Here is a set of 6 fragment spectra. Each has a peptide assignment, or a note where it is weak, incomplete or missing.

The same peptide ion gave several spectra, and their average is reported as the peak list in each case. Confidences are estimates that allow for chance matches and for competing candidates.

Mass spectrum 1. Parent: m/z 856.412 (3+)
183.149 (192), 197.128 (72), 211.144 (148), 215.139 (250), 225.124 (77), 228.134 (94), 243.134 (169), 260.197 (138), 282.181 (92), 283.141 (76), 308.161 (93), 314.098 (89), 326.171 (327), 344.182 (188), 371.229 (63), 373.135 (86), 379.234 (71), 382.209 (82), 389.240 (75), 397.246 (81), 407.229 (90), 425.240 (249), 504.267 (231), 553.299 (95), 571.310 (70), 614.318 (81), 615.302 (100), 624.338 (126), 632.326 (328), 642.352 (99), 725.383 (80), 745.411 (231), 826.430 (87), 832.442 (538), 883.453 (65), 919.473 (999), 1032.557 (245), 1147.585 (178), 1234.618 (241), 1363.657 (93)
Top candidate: ELTVQATTGTN[+0.9840]SESDLSSIQDEIK
Confidence: 99%
Other contenders: nothing close
Labelled peaks:
183.149 192 none
197.128 72 none
211.144 148 none
215.139 250 a2
225.124 77 b2-H2O
228.134 94 internal VQ
243.134 169 b2
260.197 138 y2
282.181 92 none
283.141 76 none
308.161 93 none
314.098 89 none
326.171 327 b3-H2O
344.182 188 b3
371.229 63 y3-H2O
373.135 86 internal QDE
379.234 71 none
382.209 82 none
389.240 75 y3
397.246 81 none
407.229 90 none
425.240 249 b4-H2O
504.267 231 y4
553.299 95 b5-H2O
571.310 70 b5
614.318 81 y5-H2O
615.302 100 y5-NH3
624.338 126 b6-H2O
632.326 328 y5
642.352 99 b6
725.383 80 b7-H2O
745.411 231 y6
826.430 87 b8-H2O
832.442 538 y7
883.453 65 b9-H2O
919.473 999 y8
1032.557 245 y9
1147.585 178 y10
1234.618 241 y11
1363.657 93 y12

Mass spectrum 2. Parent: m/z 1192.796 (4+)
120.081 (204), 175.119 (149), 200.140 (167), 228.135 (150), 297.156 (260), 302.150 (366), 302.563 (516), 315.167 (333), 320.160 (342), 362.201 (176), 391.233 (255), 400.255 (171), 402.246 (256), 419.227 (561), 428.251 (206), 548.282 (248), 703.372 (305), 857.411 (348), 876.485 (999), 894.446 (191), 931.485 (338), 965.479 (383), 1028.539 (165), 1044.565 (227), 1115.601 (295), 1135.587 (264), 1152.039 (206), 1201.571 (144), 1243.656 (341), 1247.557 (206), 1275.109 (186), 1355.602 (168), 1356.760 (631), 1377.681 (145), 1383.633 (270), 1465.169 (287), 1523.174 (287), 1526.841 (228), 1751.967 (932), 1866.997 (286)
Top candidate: DQSQEDPREAQAAQWELN[+0.9840]YVALDGN[+0.9840]IGC[+57.0215]MVNGAGLAMGTMDIVK
Confidence: 25%
Other contenders: DQSQEDPREAQAAQWELNYVALDGN[+0.9840]IGC[+57.0215]MVN[+0.9840]GAGLAMGTMDIVK (20%); DQSQEDPREAQAAQWELN[+0.9840]YVALDGNIGC[+57.0215]MVN[+0.9840]GAGLAMGTMDIVK (15%); something unlisted (40%)
Labelled peaks for the leading candidate:
120.081 204 none
175.119 149 none
200.140 167 none
228.135 150 none
297.156 260 none
302.150 366 none
302.563 516 none
315.167 333 none
320.160 342 none
362.201 176 none
391.233 255 none
400.255 171 none
402.246 256 none
419.227 561 none
428.251 206 none
548.282 248 none
703.372 305 none
857.411 348 none
876.485 999 none
894.446 191 y8
931.485 338 none
965.479 383 y9
1028.539 165 none
1044.565 227 none
1115.601 295 none
1135.587 264 y11
1152.039 206 none
1201.571 144 none
1243.656 341 none
1247.557 206 none
1275.109 186 none
1355.602 168 b12
1356.760 631 none
1377.681 145 y14
1383.633 270 none
1465.169 287 none
1523.174 287 none
1526.841 228 none
1751.967 932 none
1866.997 286 none

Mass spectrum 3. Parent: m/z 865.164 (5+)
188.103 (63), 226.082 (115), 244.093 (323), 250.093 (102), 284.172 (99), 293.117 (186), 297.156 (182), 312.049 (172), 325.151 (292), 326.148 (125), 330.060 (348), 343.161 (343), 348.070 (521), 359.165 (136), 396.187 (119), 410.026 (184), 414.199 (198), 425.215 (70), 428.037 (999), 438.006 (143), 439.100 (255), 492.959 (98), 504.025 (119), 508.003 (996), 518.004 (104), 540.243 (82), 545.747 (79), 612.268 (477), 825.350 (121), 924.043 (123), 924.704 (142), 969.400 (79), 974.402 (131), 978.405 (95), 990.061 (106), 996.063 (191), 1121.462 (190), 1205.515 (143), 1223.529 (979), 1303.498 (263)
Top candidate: ENVAPNNVDNNGVNTGSGGTM[+15.9949]LHSDGSSM[+15.9949]NNDGM[+15.9949]TKDEEHK
Confidence: 60%
Other contenders: something unlisted (40%)
Labelled peaks:
188.103 63 none
226.082 115 b2-H2O
244.093 323 b2
250.093 102 none
284.172 99 y2
293.117 186 none
297.156 182 none
312.049 172 none
325.151 292 b3-H2O
326.148 125 internal PNN
330.060 348 none
343.161 343 b3
348.070 521 none
359.165 136 none
396.187 119 b4-H2O
410.026 184 none
414.199 198 b4
425.215 70 internal PNNV
428.037 999 none
438.006 143 none
439.100 255 none
492.959 98 none
504.025 119 none
508.003 996 none
518.004 104 none
540.243 82 internal PNNVD
545.747 79 y9²⁺
612.268 477 none
825.350 121 none
924.043 123 y26³⁺
924.704 142 none
969.400 79 none
974.402 131 none
978.405 95 none
990.061 106 none
996.063 191 none
1121.462 190 none
1205.515 143 y10
1223.529 979 none
1303.498 263 none

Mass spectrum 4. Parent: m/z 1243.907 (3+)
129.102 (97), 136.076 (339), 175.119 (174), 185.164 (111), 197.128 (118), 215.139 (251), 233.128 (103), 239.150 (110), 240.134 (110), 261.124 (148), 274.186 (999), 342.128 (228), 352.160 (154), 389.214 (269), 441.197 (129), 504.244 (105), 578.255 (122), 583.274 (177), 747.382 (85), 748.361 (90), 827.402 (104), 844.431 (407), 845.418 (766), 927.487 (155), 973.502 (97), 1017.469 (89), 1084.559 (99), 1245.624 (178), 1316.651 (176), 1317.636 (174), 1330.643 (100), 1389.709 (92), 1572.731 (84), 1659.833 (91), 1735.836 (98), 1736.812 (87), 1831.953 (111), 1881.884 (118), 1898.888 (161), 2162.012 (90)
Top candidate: EIPDEVHVDPYLC[+57.0215]TYYYEINN[+0.9840]QKPPFN[+0.9840]DVR
Confidence: 60%
Other contenders: EIPDEVHVDPYLC[+57.0215]TYYYEIN[+0.9840]NQKPPFN[+0.9840]DVR (30%)
Labelled peaks for the leading candidate:
129.102 97 none
136.076 339 Y immonium
175.119 174 y1
185.164 111 none
197.128 118 none
215.139 251 a2
233.128 103 internal PY-CO
239.150 110 none
240.134 110 none
261.124 148 internal PY
274.186 999 y2
342.128 228 internal PDE
352.160 154 internal HVD
389.214 269 y3
441.197 129 internal PDEV
504.244 105 y4
578.255 122 internal PDEVH
583.274 177 none
747.382 85 none
748.361 90 y6
827.402 104 y7-H2O
844.431 407 none
845.418 766 y7
927.487 155 none
973.502 97 y8
1017.469 89 none
1084.559 99 y9-NH3
1245.624 178 none
1316.651 176 none
1317.636 174 none
1330.643 100 y11
1389.709 92 none
1572.731 84 y13
1659.833 91 none
1735.836 98 y14
1736.812 87 y14 iso1
1831.953 111 none
1881.884 118 y15-NH3
1898.888 161 y15
2162.012 90 none

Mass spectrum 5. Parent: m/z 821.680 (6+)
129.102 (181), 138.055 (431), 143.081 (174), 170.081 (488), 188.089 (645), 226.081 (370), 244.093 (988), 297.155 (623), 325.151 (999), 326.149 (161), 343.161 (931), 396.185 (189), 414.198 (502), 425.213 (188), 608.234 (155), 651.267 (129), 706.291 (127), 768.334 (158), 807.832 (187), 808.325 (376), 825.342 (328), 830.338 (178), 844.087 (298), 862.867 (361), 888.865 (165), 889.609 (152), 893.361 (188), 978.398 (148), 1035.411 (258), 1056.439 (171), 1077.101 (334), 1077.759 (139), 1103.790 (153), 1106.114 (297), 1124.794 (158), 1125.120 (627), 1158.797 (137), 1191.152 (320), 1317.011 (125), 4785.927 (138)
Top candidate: ENVAPNNVDNN[+0.9840]GVNTGSGGTMLHSDGSSMNNDGM[+15.9949]TKDEEHKNTMC[+57.0215]K
Confidence: 15%
Other contenders: ENVAPNNVDNNGVNTGSGGTMLHSDGSSMNN[+0.9840]DGM[+15.9949]TKDEEHKNTMC[+57.0215]K (10%); ENVAPNNVDNNGVNTGSGGTMLHSDGSSMN[+0.9840]NDGM[+15.9949]TKDEEHKNTMC[+57.0215]K (10%); ENVAPNNVDN[+0.9840]NGVNTGSGGTMLHSDGSSMNNDGMTKDEEHKNTM[+15.9949]C[+57.0215]K (5%); something unlisted (60%)
Labelled peaks for the leading candidate:
129.102 181 y1-H2O
138.055 431 none
143.081 174 none
170.081 488 none
188.089 645 none
226.081 370 b2-H2O
244.093 988 b2
297.155 623 none
325.151 999 b3-H2O
326.149 161 internal PNN
343.161 931 b3
396.185 189 b4-H2O
414.198 502 b4
425.213 188 internal PNNV
608.234 155 none
651.267 129 none
706.291 127 none
768.334 158 none
807.832 187 none
808.325 376 none
825.342 328 none
830.338 178 none
844.087 298 none
862.867 361 y14²⁺
888.865 165 none
889.609 152 none
893.361 188 none
978.398 148 none
1035.411 258 none
1056.439 171 none
1077.101 334 none
1077.759 139 none
1103.790 153 none
1106.114 297 none
1124.794 158 y31³⁺
1125.120 627 none
1158.797 137 none
1191.152 320 none
1317.011 125 none
4785.927 138 none

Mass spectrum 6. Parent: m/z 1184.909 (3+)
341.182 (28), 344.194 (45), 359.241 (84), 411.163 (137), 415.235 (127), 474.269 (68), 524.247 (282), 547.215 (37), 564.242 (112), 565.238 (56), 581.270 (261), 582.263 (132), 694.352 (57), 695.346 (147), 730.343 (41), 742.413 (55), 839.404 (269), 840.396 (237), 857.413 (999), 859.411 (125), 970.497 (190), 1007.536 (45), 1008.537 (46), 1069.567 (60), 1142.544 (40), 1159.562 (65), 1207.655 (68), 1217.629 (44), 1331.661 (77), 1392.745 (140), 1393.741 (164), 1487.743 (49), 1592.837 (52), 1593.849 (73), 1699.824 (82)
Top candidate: E[-18.0106]ANNLGIPVFAIVDTN[+0.9840]SDPDGVDFVIPGNDDAIR
Confidence: 80%
Other contenders: something unlisted (20%)
Labelled peaks:
341.182 28 none
344.194 45 internal PVF
359.241 84 y3
411.163 137 b4
415.235 127 internal PVFA
474.269 68 y4
524.247 282 b5
547.215 37 none
564.242 112 b6-NH3
565.238 56 b6-NH3 iso1
581.270 261 b6
582.263 132 b6 iso1
694.352 57 b7
695.346 147 none
730.343 41 none
742.413 55 none
839.404 269 y8-H2O
840.396 237 y8-H2O iso1
857.413 999 y8
859.411 125 none
970.497 190 y9
1007.536 45 none
1008.537 46 none
1069.567 60 y10
1142.544 40 none
1159.562 65 none
1207.655 68 none
1217.629 44 none
1331.661 77 y12
1392.745 140 none
1393.741 164 none
1487.743 49 y14
1592.837 52 none
1593.849 73 none
1699.824 82 y16

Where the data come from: The sample was taken from Escherichia coli. Fragmented by HCD.